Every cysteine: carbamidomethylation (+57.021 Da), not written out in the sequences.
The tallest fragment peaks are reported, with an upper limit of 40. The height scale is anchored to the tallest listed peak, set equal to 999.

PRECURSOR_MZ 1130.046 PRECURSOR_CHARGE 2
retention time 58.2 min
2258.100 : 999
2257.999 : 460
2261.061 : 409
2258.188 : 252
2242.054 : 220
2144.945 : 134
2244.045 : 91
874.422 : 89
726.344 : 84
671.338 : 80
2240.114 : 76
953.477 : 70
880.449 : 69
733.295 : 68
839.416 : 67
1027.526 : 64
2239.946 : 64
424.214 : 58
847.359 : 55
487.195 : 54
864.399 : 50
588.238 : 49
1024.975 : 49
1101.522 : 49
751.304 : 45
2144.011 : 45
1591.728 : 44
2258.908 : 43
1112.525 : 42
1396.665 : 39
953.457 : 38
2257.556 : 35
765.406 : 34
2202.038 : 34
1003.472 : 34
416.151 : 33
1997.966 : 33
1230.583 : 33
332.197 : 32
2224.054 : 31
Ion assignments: 726.344 -> y7, 953.477 -> y9, 733.295 -> b6-H2O, 839.416 -> y8, 847.359 -> b7-NH3, 487.195 -> b4, 864.399 -> b7, 588.238 -> b5, 751.304 -> b6, 2144.011 -> y19, 416.151 -> b3
Assignment: DNWATYINNTLNLSNYAGSK (confidence 0.90)
Measured neutral mass: 2258.077 Da

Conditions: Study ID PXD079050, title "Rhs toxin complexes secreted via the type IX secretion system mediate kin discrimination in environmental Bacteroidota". The sample derives from Chryseobacterium nematophagum. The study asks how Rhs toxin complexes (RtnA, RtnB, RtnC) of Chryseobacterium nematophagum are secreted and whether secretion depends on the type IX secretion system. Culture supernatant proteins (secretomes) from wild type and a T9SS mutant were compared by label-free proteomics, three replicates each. The digesting enzyme was trypsin. The mass spectrometer used for acquisition was timsTOF HT.